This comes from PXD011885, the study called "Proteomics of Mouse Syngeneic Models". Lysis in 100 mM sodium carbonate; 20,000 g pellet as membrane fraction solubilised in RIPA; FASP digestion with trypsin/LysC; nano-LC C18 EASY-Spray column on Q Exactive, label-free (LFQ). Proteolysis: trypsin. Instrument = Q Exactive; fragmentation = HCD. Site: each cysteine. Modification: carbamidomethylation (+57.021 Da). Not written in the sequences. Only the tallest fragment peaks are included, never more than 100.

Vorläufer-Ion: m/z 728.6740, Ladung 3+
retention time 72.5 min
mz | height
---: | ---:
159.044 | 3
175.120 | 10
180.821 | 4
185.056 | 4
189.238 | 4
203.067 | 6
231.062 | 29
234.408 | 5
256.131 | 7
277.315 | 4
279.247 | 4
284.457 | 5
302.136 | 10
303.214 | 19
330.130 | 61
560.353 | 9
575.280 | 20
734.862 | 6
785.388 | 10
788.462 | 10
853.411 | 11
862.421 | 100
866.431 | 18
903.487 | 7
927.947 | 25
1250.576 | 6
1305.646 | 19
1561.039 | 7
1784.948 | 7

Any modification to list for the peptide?
No modifications to list.

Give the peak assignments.
175.120,y1
303.214,y2
560.353,y4
788.462,y6
903.487,y7
1305.646,y10
734.862,y11 2+
785.388,y12 2+
862.421,y14 2+
927.947,y15 2+
231.062,b2
330.130,b3
853.411,y14-H2O 2+
203.067,a2
302.136,a3
256.131,int(PGT)

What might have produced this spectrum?
DDVMPGTYCEIDLDKEKR, 99%

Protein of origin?
Transmembrane 9 superfamily member 3 (Tm9sf3, Q9ET30), residues 98 to 115.